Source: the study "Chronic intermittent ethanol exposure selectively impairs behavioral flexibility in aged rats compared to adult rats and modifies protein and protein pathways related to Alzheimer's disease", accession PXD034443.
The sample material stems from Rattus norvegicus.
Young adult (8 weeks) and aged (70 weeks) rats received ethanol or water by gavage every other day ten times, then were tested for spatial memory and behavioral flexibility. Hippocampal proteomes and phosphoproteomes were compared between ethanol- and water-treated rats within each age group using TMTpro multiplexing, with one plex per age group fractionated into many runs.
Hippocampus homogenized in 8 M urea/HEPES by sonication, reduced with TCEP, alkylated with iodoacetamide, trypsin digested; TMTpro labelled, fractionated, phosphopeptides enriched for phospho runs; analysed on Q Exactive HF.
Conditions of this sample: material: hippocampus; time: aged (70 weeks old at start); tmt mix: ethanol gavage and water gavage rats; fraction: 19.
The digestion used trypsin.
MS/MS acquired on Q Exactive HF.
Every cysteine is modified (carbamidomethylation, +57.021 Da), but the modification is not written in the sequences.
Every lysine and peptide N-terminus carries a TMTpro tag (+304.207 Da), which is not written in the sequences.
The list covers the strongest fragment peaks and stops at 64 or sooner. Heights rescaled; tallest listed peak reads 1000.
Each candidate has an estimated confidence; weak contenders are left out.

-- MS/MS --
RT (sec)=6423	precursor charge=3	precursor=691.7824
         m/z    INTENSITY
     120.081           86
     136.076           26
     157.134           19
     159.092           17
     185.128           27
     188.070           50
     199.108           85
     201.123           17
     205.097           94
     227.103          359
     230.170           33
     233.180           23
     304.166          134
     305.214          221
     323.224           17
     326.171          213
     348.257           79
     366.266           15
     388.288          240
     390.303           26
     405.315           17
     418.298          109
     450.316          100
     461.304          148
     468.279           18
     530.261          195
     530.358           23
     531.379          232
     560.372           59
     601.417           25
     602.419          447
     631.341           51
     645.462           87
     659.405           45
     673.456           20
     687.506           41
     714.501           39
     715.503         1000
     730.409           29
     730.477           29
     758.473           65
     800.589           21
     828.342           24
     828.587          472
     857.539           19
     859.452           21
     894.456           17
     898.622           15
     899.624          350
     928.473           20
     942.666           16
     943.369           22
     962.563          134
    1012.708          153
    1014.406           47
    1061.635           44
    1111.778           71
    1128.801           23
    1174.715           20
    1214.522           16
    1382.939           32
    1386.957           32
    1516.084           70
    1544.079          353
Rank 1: LLALLALVKPEVW
Chance of being right: 0.99
Elemental formula: C89[13C]14H171N17[15N]4O22; Precursor error: -0.2 ppm; Matched intensity: 78%; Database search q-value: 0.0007; Measured neutral mass: 2072.325 Da; Termini: one end was not made by the enzyme; Residues the ladder does not order: P10-E11
Interpreted peaks:
| m/z | ion |
|---|---|
| 157.134 | internal LA-28 |
| 159.092 | immonium W |
| 185.128 | internal LA |
| 199.108 | internal PE-28 |
| 205.097 | y1 |
| 227.103 | internal PE |
| 304.166 | y2 |
| 305.214 | whole tag |
| 326.171 | internal PEV |
| 390.303 | a1 |
| 418.298 | b1 |
| 530.261 | y4 |
| 530.358 | internal KP |
| 531.379 | b2 |
| 602.419 | b3 |
| 645.462 | internal LVK |
| 659.405 | internal KPE |
| 687.506 | a4 |
| 715.503 | b4 |
| 758.473 | internal VKPE |
| 800.589 | a5 |
| 828.587 | b5 |
| 899.624 | b6 |
| 962.563 | y5 |
| 1012.708 | b7 |
| 1061.635 | y6 |
| 1111.778 | b8 |
| 1174.715 | y7 |
| 1516.084 | a9 |
| 1544.079 | b9 |